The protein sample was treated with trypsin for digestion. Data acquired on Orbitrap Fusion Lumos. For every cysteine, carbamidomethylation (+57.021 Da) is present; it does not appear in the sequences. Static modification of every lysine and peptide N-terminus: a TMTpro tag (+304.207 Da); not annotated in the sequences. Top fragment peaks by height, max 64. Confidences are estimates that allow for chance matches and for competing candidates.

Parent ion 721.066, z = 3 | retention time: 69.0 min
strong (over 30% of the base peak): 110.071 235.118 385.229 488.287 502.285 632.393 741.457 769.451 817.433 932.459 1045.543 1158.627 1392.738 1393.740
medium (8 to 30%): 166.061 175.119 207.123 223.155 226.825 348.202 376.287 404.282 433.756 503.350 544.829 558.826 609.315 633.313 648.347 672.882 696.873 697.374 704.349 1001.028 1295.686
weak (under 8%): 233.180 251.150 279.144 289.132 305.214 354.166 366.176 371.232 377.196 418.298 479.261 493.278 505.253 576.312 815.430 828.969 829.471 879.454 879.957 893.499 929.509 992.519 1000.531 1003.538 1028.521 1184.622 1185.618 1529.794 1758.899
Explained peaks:
  632.393 b3
  1045.543 y9
  769.451 b4
  1158.627 y10
  235.118 int. HP
  817.433 y7
  502.285 b6^2
  932.459 y8
  385.229 b4^2
  1393.740 y12 13C
  1392.738 y12
  741.457 a4
  110.071 imm H
  207.123 int. HP-28
  672.882 b9^2
  404.282 b1
  503.350 b2
  1295.686 y11
  704.349 y6
  697.374 y12^2 13C
  558.826 b7^2
  348.202 int. PHI
  696.873 y12^2
  175.119 y1
  648.347 y11^2
  376.287 a1
  633.313 y5
  433.756 b5^2
  223.155 int. HI-28
  576.312 int. PHILD
  251.150 int. HI
  505.253 y4
  377.196 y3
  366.176 int. VEH
  305.214 tag ion
  289.132 y2-17
  1529.794 y13
  829.471 b12^2 13C
  493.278 b6-18^2
  479.261 int. HILD
  1028.521 y9-17
  879.957 y15^2 13C
  828.969 b12^2
  879.454 y15^2
Potential peptides:
  VVEHPHILDIAQQAMR (prob. 0.99)
Modifications: only the fixed ones; Molecular formula: C89[13C]7H158N26[15N]2O26S; Bond coverage: 14 of 15; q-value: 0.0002; Residues whose order the peaks leave open: A14-M15